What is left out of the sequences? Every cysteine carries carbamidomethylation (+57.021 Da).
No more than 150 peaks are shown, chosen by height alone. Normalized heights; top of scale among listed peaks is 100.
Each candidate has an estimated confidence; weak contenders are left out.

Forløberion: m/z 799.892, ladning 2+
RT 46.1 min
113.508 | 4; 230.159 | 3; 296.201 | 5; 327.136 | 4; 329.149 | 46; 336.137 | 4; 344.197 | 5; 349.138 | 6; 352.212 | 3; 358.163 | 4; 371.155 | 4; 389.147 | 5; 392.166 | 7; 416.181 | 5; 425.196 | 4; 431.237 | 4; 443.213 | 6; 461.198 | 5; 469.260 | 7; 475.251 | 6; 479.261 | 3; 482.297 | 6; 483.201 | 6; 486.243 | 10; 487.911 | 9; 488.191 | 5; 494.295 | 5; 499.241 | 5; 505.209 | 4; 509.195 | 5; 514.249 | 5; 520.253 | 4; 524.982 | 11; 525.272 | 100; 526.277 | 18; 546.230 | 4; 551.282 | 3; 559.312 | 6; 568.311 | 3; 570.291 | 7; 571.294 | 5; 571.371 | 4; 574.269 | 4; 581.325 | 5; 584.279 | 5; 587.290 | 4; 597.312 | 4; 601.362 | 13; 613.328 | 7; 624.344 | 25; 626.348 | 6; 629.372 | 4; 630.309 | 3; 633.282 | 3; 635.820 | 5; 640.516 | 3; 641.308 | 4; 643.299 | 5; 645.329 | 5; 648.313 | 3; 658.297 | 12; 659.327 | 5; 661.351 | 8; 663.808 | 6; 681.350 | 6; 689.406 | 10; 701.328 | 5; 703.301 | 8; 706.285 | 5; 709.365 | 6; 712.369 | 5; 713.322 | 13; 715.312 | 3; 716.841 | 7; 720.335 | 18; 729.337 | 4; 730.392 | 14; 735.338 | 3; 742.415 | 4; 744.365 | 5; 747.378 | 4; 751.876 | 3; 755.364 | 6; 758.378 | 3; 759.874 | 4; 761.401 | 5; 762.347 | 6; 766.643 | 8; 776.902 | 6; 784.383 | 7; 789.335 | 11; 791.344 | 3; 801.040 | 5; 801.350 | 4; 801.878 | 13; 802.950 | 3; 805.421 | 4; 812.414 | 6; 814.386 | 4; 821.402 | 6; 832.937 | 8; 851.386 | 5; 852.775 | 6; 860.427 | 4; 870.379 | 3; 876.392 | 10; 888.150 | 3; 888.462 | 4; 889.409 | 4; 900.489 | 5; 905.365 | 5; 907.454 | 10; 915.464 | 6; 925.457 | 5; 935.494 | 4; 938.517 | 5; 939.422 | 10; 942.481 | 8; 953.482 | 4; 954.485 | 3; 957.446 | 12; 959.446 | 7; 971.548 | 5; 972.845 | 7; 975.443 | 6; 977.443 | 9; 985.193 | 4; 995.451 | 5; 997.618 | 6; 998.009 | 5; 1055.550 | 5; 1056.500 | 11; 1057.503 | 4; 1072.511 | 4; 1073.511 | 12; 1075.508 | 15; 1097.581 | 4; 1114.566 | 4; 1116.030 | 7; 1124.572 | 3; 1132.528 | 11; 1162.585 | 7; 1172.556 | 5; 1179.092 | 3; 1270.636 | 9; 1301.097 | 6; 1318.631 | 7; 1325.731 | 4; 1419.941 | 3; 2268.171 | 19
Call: GSAEAELMSVVPVFY
Est. probability: 99%
Not ruled out: none
Elemental formula: C73H111N15O23S
Calculated monoisotopic mass: 1597.7698 Da
Explained intensity: 27%
Cleavages seen: 7 of 14
From protein: Complement C5 (C5, P01031)
Residues: 1006-1020
Taxon: Homo sapiens
Order not shown by the fragments: G1-A5, E6-L7, P12-V13, F14-Y15
Marked peaks:
  329.149 y(2) +FY
  525.272 y(4) +PV
  624.344 y(5) +V
  416.181 b(5)
  658.297 b(7) +EL
  789.335 b(8) +M
  876.392 b(9) +S
  975.443 b(10) +V
  1270.636 b(13) +VPV
  327.136 b(4)-H2O
  957.446 b(10)-H2O
  1056.500 b(11)-H2O
  630.309 a(7)
  344.197 internal-PVF
  443.213 internal-EAEL
  526.277 y(4) 13C
  1057.503 b(11)-H2O 13C

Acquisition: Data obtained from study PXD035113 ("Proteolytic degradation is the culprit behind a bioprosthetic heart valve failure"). The sample analysed here came from Homo sapiens. Digest: trypsin. Acquisition was done on maXis.